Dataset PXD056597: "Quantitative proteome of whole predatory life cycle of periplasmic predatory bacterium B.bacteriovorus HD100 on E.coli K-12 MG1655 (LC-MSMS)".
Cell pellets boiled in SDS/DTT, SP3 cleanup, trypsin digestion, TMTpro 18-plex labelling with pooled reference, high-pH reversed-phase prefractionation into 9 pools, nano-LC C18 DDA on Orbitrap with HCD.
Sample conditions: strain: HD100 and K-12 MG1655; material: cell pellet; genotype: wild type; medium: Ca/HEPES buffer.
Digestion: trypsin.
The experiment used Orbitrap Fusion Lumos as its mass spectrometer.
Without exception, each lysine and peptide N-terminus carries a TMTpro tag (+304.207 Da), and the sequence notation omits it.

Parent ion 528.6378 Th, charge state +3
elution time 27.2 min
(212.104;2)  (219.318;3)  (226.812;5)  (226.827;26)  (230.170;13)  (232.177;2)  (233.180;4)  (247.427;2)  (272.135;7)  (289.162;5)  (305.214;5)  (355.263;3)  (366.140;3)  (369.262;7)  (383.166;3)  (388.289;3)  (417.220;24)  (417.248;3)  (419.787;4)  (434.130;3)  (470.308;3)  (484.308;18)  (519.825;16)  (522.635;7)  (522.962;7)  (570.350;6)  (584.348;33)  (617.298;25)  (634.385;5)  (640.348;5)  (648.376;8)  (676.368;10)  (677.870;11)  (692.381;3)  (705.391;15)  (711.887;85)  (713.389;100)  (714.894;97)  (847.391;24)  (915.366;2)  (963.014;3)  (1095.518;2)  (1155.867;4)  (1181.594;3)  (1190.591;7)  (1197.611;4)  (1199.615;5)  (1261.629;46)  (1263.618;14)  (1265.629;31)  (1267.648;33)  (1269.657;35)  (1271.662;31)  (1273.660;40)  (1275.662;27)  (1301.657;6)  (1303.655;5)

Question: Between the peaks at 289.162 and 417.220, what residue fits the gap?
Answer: That is a gap of 128.058, so it matches glutamine (Q) (residue mass 128.059).

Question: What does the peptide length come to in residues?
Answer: 8 amino acid residues.

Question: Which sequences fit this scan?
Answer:
- KTEAEQNR | 0.99

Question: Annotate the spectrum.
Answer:
272.14	y2-NH3
289.16	y2
305.21	cleaved tag
369.26	b1^2+
417.22	y3
419.79	b2^2+
484.31	b3^2+
519.83	b4^2+
522.64	p-H2O^3+
522.96	p-NH3^3+
584.35	b5^2+
617.30	y5
648.38	b6^2+
705.39	b7^2+
847.39	y7